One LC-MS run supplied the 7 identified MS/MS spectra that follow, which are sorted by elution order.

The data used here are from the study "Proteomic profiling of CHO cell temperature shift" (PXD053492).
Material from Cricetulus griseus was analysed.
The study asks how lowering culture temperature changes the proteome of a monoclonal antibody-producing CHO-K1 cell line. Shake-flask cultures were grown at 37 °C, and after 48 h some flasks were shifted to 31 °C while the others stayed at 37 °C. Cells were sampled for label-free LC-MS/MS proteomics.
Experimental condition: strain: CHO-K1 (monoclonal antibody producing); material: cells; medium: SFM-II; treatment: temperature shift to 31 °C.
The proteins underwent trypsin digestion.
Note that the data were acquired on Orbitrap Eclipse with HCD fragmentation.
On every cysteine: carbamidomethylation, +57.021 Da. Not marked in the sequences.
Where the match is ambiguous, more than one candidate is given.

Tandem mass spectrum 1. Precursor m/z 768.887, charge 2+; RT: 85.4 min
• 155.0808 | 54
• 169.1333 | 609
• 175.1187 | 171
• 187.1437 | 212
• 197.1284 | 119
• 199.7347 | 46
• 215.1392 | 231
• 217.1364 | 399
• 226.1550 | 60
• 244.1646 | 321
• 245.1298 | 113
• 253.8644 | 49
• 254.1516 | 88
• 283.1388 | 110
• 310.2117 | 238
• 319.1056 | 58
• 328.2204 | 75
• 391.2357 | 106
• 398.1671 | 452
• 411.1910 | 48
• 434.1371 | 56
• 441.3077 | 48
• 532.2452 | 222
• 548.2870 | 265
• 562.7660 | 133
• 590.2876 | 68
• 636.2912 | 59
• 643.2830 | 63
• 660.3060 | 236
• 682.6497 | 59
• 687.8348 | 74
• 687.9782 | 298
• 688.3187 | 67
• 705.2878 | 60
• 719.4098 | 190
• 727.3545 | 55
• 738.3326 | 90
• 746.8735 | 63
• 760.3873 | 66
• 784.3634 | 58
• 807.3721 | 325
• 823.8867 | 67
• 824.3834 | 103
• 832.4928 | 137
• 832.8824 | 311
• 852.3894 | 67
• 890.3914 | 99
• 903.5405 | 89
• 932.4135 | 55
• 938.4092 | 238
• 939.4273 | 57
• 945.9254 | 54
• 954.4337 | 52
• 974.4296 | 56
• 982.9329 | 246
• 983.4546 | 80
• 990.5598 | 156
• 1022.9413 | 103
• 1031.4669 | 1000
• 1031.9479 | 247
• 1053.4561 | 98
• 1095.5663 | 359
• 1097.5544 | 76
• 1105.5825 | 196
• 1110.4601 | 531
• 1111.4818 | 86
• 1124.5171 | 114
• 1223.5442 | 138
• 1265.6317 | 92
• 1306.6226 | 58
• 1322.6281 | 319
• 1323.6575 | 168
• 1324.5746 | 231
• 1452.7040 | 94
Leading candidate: ITGCDSAINLTFPK
Probability correct: 0.99
Modified residues: only the fixed ones
Calculated mass: 1535.7654 Da
Share of listed intensity explained: 22%
Protein match: Sec1 family domain containing 2 (Scfd2, A0A8C2M026)
Location: 519-532
Stretches of unproven order: I1-T2, L10-T11, P13-K14
Annotation: 244.16 y2+, 391.24 y3+, 719.41 y6+, 832.49 y7+, 903.54 y8+, 990.56 y9+, 1105.58 y10+, 1265.63 y11+, 1322.63 y12+, 215.14 b2+, 705.29 b7+, 932.41 b9+, 226.16 y2-H2O+, 197.13 b2-H2O+, 254.15 b3-H2O+, 187.14 a2+, 760.39 p-NH3++, 319.11 internal TGC, 434.14 internal TGCD
Likely interfering peptide: LMPGQDPDKTIGDMFQNQDR (3+), giving 175.12 y1+, 245.13 b2+, 532.25 y4+, 660.31 y5+, 807.37 y6+, 938.41 y7+, 1110.46 y9+, 1223.54 y10+

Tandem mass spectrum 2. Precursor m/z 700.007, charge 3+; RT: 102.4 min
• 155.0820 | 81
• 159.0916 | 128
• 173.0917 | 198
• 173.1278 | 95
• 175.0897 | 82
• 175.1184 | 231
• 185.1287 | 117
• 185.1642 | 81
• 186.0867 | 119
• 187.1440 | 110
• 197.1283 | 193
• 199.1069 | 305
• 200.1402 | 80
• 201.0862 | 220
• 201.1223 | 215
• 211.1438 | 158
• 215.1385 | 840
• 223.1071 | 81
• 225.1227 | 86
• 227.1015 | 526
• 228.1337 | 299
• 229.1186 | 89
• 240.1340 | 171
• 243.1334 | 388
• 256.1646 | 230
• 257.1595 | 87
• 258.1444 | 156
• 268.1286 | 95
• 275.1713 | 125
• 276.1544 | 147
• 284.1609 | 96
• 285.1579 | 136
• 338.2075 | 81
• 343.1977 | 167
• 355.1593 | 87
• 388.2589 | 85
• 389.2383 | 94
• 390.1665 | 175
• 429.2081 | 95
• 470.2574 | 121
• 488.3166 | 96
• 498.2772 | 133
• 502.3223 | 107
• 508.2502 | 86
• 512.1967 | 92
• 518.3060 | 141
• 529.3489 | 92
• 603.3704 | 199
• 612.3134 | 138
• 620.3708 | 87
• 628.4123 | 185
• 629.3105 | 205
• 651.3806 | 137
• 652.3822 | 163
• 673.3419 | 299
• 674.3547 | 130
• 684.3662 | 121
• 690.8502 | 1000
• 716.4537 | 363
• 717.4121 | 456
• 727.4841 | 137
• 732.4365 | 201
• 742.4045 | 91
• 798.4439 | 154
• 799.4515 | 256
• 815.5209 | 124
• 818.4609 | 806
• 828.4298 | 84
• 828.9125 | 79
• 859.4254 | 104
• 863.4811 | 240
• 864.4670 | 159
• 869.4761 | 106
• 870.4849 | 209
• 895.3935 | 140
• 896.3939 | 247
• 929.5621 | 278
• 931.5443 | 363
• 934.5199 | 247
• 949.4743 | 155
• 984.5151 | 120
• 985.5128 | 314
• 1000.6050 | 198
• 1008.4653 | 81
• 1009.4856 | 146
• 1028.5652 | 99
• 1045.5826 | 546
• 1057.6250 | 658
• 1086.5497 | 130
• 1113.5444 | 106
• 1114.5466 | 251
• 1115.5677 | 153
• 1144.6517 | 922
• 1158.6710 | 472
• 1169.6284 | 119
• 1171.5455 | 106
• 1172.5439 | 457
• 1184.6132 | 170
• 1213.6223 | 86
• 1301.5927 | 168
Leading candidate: AEEIDAVFHGAVWPQICR
Probability correct: 0.90
Modified residues: only the fixed ones
Calculated mass: 2097.0102 Da
Share of listed intensity explained: 8%
Stretches of unproven order: A1-E2, E3-F8, G10-V12, P14-C17
Annotation: 175.12 y1+, 673.34 y5+, 859.43 y6+, 1086.55 y9+, 612.31 y10++, 949.47 y16++, 201.09 b2+, 173.09 a2+, 159.09 W immonium

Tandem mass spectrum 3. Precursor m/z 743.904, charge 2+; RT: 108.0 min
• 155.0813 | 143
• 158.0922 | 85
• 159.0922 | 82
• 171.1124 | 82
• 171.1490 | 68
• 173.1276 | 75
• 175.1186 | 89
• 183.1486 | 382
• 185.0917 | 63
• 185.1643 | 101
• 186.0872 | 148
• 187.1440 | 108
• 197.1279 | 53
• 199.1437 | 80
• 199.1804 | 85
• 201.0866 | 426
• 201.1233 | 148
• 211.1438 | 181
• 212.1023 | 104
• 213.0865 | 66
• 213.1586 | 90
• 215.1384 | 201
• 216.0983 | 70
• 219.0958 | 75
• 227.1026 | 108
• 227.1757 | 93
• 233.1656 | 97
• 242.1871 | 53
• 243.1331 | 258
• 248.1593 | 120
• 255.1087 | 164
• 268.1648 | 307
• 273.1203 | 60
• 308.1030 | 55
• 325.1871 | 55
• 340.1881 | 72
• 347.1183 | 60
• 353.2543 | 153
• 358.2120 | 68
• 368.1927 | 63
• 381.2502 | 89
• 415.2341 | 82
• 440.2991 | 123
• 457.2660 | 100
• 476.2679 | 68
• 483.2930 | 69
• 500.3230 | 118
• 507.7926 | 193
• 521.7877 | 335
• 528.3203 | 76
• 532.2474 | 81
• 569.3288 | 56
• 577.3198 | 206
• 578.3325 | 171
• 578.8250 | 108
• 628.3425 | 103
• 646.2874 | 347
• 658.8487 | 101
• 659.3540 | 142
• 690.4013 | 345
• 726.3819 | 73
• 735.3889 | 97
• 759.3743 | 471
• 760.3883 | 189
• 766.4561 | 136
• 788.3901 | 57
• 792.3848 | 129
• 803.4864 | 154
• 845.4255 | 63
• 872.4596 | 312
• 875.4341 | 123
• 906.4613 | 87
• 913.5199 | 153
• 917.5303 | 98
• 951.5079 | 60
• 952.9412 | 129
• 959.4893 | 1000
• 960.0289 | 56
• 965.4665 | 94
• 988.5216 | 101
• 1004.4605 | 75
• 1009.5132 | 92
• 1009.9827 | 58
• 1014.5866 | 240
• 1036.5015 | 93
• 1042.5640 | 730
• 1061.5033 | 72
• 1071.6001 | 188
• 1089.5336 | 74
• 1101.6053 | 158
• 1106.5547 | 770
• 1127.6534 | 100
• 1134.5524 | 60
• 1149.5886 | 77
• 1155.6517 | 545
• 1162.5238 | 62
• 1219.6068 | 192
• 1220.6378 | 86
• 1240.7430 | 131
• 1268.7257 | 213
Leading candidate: LGPLFSLLNENNR
Probability correct: 0.99
Modified residues: none
Calculated mass: 1485.7940 Da
Share of listed intensity explained: 30%
Stretches of unproven order: L1-G2, E10-N12
Annotation: 175.12 y1+, 532.25 y4+, 646.29 y5+, 759.37 y6+, 872.46 y7+, 959.49 y8+, 1106.55 y9+, 658.85 y11++, 171.11 b2+, 268.16 b3+, 381.25 b4+, 528.32 b5+, 158.09 y1-NH3+, 1089.53 y9-NH3+, 353.25 a4+, 500.32 a5+, 735.39 p-NH3++, 358.21 internal PLF, 415.23 internal GPLF, 659.35 y11++ M+1

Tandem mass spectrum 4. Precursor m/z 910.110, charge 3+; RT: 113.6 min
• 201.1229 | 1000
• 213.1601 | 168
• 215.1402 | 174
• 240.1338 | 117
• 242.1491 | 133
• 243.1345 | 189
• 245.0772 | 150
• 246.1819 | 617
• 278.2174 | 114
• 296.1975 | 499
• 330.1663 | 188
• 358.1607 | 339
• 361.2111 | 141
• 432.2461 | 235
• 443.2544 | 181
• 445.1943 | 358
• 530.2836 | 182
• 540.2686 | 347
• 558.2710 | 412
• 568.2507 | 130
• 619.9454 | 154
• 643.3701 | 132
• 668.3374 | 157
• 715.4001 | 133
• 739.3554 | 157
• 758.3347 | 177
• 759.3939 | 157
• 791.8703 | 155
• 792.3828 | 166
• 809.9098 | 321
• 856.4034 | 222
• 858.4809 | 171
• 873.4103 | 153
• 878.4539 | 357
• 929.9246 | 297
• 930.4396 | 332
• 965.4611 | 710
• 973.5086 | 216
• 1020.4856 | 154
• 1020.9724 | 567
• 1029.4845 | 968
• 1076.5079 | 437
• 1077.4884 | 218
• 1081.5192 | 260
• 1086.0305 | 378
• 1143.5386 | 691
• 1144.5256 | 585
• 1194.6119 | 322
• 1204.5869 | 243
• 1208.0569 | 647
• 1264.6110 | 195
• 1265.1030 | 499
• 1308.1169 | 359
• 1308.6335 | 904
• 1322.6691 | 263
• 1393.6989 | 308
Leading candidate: ISLEDIQAFENTYKGSEEELADVK
Probability correct: 0.99
Modified residues: none
Calculated mass: 2727.3127 Da
Share of listed intensity explained: 65%
Stretches of unproven order: N11-Y13, G15-L20, V23-K24
Annotation: 246.18 y2+, 361.21 y3+, 432.25 y4+, 1076.51 y10+, 1204.59 y11+, 791.87 y14++, 856.40 y15++, 929.92 y16++, 965.46 y17++, 1029.48 y18++, 1086.03 y19++, 1143.54 y20++, 1208.06 y21++, 1264.61 y22++, 1308.12 y23++, 201.12 b2+, 443.25 b4+, 558.27 b5+, 1020.49 y18-H2O++, 1020.97 y18-NH3++, 296.20 b3-H2O+, 540.27 b5-H2O+, 530.28 a5+, 215.14 internal LE-CO, 242.15 internal IQ, 243.13 internal LE, 245.08 internal ED, 330.17 internal SLE, 358.16 internal LED, 445.19 internal SLED, 1265.10 y22++ M+1

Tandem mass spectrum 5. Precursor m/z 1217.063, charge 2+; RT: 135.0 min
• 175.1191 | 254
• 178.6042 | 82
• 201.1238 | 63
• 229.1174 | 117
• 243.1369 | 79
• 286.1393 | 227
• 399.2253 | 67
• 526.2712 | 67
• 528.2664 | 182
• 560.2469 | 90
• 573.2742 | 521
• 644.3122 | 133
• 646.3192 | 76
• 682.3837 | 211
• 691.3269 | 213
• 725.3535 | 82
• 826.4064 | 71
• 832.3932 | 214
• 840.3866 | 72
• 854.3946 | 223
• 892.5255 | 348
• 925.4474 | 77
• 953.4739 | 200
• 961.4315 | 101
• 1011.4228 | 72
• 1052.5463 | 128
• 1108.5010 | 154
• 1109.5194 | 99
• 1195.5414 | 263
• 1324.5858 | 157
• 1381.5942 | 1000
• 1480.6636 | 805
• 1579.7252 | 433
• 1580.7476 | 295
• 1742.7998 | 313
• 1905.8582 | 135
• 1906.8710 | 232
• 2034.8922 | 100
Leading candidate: DLGLEYYVVGESFETSAPWDR
Probability correct: 0.99
Modified residues: none
Calculated mass: 2432.1172 Da
Share of listed intensity explained: 78%
Protein match: Alkylglycerone-phosphate synthase (Agps, A0A8C2LHC6)
Location: 528-548
Stretches of unproven order: D1-L2, T15-S16, P18-D20
Annotation: 175.12 y1+, 573.27 y4+, 644.31 y5+, 832.39 y7+, 961.43 y8+, 1108.50 y9+, 1195.54 y10+, 1324.59 y11+, 1381.59 y12+, 1480.66 y13+, 1579.73 y14+, 1742.80 y15+, 1905.86 y16+, 2034.89 y17+, 229.12 b2+, 286.14 b3+, 399.23 b4+, 528.27 b5+, 691.33 b6+, 854.39 b7+, 953.47 b8+, 1052.55 b9+, 201.12 a2+, 1906.87 y16+ M+1

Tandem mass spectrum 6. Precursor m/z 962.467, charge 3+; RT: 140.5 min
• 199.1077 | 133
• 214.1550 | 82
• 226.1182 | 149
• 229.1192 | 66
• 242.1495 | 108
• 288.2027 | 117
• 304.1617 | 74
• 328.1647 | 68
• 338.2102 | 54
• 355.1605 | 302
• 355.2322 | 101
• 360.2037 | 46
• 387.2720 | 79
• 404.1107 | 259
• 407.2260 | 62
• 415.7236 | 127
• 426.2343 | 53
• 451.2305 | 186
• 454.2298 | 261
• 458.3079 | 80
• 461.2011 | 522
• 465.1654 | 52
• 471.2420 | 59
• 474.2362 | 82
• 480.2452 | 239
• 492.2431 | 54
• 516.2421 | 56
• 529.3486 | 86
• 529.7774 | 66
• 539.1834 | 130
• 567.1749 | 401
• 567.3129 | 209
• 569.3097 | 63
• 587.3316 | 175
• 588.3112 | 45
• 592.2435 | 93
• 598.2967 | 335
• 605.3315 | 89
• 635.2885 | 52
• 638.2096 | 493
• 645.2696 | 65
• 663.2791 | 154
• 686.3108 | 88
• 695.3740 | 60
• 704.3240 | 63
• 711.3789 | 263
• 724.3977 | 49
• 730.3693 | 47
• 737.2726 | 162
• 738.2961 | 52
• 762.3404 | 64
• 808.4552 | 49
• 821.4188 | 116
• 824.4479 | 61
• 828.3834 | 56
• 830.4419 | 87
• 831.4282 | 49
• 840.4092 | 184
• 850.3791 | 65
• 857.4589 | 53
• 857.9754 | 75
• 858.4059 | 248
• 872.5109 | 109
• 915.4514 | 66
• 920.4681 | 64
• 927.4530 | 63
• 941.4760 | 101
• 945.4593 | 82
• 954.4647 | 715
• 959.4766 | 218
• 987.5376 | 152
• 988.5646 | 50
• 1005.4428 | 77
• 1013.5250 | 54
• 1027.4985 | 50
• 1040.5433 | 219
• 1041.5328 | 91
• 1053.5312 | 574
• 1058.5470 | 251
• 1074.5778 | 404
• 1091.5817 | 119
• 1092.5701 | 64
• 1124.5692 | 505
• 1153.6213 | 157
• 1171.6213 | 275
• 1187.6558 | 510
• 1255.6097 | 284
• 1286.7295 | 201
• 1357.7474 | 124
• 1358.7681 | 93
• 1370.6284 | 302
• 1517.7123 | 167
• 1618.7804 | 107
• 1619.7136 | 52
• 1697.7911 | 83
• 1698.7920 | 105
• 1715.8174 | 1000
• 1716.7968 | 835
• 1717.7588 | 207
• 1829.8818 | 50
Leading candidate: [Gln->pyro-Glu]-QLISYP[Oxidation]QEVIPTFDMAVNEIFFER
Probability correct: 0.99
Modified residues: cyclisation to pyroglutamate on the N-terminus and oxidation on P6
Calculated mass: 2884.3993 Da
Share of listed intensity explained: 38%
Stretches of unproven order: Q1-I3, S4-Y5, P6-I10, E23-R24
Annotation: 304.16 y2+, 451.23 y3+, 226.12 y3++, 598.30 y4+, 711.38 y5+, 840.41 y6+, 954.46 y7+, 1053.53 y8+, 1124.57 y9+, 1255.61 y10+, 1370.63 y11+, 1517.71 y12+, 1618.78 y13+, 1715.82 y14+, 858.41 y14++, 338.21 b3+, 588.31 b5+, 1697.79 y14-H2O+, 1698.79 y14-NH3+, 407.23 b4-H2O+, 461.20 internal PTFD, 592.24 internal PTFDM, 663.28 internal PTFDMA

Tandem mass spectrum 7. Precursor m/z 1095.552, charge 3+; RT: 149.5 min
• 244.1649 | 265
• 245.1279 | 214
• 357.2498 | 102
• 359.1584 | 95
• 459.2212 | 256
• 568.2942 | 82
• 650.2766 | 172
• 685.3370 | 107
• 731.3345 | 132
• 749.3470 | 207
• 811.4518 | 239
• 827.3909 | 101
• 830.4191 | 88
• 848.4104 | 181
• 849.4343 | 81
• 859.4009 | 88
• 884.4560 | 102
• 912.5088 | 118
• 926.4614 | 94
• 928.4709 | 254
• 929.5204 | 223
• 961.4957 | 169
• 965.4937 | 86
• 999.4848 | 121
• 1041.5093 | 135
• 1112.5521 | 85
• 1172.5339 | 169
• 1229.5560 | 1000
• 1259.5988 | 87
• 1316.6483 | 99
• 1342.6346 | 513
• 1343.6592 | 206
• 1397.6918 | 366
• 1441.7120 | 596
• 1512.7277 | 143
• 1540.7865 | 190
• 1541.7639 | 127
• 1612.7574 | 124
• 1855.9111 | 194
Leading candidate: ELLFFAYDIFGIPFVDPDSWTPEEVIPK
Probability correct: 0.90
Modified residues: none
Calculated mass: 3283.6369 Da
Share of listed intensity explained: 32%
Stretches of unproven order: E1-Y7, F10-G11, P13-V15, P17-W20, P22-V25, P27-K28
Annotation: 244.16 y2+, 357.25 y3+, 811.45 y7+, 912.51 y8+, 1397.69 y12+, 1512.73 y13+, 1855.91 y16+, 928.47 y16++, 884.46 b7+, 999.48 b8+, 1112.55 b9+, 1316.65 b11+, 459.22 internal PFVD, 568.29 internal PEEVI
Likely interfering peptide: AGYTEQVVIGMDVAASEFFR (2+), giving 650.28 b6+, 749.35 b7+, 848.41 b8+, 961.50 b9+, 1172.53 y10+, 1229.56 y11+, 1441.71 y13+, 1540.79 y14+